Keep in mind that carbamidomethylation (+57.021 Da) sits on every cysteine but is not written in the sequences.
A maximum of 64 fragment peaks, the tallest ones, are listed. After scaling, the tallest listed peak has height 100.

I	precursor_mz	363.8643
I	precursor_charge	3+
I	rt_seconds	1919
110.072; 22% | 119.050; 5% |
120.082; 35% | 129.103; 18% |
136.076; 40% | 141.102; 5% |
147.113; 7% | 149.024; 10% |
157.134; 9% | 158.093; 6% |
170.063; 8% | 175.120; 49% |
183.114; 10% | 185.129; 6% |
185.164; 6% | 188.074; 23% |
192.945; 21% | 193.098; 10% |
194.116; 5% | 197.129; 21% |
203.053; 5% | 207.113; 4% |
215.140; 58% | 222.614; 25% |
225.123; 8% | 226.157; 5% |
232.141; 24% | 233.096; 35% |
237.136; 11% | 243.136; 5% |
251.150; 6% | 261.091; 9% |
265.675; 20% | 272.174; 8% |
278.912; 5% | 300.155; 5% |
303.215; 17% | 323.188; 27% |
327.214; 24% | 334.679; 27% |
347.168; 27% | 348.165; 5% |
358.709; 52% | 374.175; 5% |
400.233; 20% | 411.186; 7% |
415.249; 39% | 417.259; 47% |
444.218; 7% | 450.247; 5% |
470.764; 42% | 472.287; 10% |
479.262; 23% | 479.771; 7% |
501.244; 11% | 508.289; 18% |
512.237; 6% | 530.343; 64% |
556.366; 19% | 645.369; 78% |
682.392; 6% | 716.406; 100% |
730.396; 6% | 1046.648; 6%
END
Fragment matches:
  157.13 internal LA-CO
  158.09 y1-NH3
  175.12 y1
  185.13 internal LA
  215.14 internal EL-CO
  225.12 internal EL-H2O
  233.10 a2
  243.14 internal EL
  261.09 b2
  265.68 y4^2+
  300.16 internal LAD
  303.22 y2
  323.19 y5^2+
  358.71 y6^2+
  374.18 b3
  400.23 y3-NH3
  415.25 y7^2+
  417.26 y3
  470.76 y8-H2O^2+
  479.77 y8^2+
  530.34 y4
  645.37 y5
  716.41 y6
Interpretation: MELADLNKR, 0.99
PTMs: none; Formula: C45H80N14O15S; Intensity explained: 57%; Backbone bonds with an ion: 8 of 8; Protein: Sterol regulatory element-binding protein cleavage-activating protein (SCAP, Q12770); Protein positions: 447-455; Protein's organism: Homo sapiens

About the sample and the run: Sample origin: Homo sapiens. The proteins were cleaved with trypsin. The fragmentation method was HCD.